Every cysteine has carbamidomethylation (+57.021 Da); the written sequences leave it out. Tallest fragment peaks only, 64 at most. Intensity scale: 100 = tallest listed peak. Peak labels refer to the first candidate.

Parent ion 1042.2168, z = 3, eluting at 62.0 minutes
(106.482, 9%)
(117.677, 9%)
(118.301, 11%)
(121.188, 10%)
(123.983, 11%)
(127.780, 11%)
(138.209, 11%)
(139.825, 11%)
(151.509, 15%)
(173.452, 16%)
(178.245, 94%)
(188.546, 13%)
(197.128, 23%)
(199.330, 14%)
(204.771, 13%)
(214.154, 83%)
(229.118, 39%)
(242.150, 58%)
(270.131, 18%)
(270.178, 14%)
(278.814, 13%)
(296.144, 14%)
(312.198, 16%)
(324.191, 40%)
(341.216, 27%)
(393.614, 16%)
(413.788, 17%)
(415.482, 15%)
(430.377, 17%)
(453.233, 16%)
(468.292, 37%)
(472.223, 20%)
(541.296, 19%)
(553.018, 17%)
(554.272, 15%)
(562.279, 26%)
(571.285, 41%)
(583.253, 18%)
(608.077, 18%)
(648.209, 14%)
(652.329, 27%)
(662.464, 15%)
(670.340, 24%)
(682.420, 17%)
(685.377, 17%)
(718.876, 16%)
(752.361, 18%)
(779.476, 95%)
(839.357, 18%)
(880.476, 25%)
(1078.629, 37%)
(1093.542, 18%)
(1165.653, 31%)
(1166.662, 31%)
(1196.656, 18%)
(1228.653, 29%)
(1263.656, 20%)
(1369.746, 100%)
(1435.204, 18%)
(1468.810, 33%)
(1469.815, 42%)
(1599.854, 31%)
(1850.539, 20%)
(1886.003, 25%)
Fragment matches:
- y_4, 468.29
- y_6 +TI, 682.42
- y_7 +P, 779.48
- y_10 +GLE, 1078.63
- y_11 +S, 1165.65
- y_13 +GF, 1369.75
- y_13++, 685.38
- y_14 +V, 1468.81
- y_15 +M, 1599.85
- b_2 +QI, 242.15
- b_3 +V, 341.22
- b_5 +EA, 541.30
- b_6 +E, 670.34
- b_8 +PI, 880.48
- b_3-NH3, 324.19
- b_4-NH3, 453.23
- b_6-H2O, 652.33
- a_2, 214.15
- internal-VE, 229.12
- internal-PINM[+15.9949], 472.22
- y_11 isotope, 1166.66
- y_14 isotope, 1469.82
Peptide call: QIVEAEPINM[+15.9949]VLTAMVGFSGLEPTIHAIK
Estimated confidence: 0.90
Mods: oxidation on M10
Elemental formula: C140H230N34O42S2
Calculated monoisotopic mass: 3123.6348 Da
Precursor mass error: -2.0 ppm
Share of listed intensity explained: 52%
Backbone bonds with an ion: 13 of 28
Taxon: Prevotella intermedia
Neutral mass: 3123.629 Da
Stretches of unproven order: Q1-I2, E4-A5, P7-I8, N9-A14, G17-F18, G20-E22, T24-I25, H26-K29

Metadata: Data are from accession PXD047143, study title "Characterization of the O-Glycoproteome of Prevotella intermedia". Material from Prevotella intermedia ATCC 25611 = DSM 20706 was analysed. The sample: strain: ATCC 25611. Digestion was done with trypsin. Spectra were acquired on Orbitrap Fusion Lumos.